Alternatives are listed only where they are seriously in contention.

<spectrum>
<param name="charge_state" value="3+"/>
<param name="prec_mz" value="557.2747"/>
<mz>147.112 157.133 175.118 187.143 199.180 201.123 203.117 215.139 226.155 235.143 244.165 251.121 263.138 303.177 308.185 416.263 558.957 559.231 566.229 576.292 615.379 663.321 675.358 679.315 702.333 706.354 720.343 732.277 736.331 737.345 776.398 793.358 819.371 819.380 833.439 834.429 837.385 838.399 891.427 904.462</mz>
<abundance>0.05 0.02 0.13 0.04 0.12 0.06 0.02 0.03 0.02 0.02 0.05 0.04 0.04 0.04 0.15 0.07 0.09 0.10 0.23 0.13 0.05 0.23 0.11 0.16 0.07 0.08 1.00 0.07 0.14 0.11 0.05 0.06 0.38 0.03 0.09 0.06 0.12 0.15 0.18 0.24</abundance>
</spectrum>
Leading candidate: (cam)-AHGQDLGTLGSC(cam)LQR
Reliability: 0.60
Runners-up: AH(cam)GQDLGTLGSC(cam)LQR, probability 0.10; none of these, probability 0.30
Precursor neutral mass: 1668.802 Da
What each peak is (first sequence):
m/z 175.12: y_1+
m/z 187.14: TL-CO internal
m/z 215.14: TL internal
m/z 303.18: y_2+
m/z 416.26: y_3+
m/z 566.23: b_5+
m/z 576.29: y_4+
m/z 663.32: y_5+
m/z 679.32: b_6+
m/z 702.33: y_6-H2O+
m/z 720.34: y_6+
m/z 736.33: b_7+
m/z 819.37: b_8-H2O+
m/z 833.44: y_7+
m/z 837.39: b_8+

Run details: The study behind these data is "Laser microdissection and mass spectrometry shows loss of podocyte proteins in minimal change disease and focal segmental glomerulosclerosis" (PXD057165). Origin (species): Homo sapiens. The sample: material: kidney glomeruli (laser-microdissected, FFPE biopsy); clinical group: control (time zero kidney transplant). The enzyme used for digestion was trypsin. The instrument used was Q Exactive.